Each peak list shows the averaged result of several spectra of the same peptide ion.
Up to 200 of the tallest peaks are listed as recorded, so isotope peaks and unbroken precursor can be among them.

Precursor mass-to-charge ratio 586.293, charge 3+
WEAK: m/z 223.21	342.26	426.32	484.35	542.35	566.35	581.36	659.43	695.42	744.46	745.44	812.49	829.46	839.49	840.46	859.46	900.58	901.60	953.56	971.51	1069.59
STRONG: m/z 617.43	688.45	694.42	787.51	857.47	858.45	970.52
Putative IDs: {"LHEGEQYIVAFGHEK": 0.90}
Modified residues: none; Elemental formula: C80H117N21O24; Calculated mass: 1755.8580 Da; Bonds covered: 6 of 14
Fragment matches: 857.47 b7, 787.51 y7, 688.45 y6, 694.42 b6, 617.43 y5, 858.45 b7 isotope, 970.52 b8, 900.58 y8, 829.46 a7, 695.42 b6 isotope, 566.35 b5, 971.51 b8 isotope, 840.46 b7-NH3, 839.49 b7-H2O, 901.60 y8 isotope, 223.21 a2, 1069.59 b9, 953.56 b8-NH3

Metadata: The sample derives from Zea mays. Fragmentation was carried out by HCD. Fragments were measured at unit resolution, so match them within 0.5 m/z.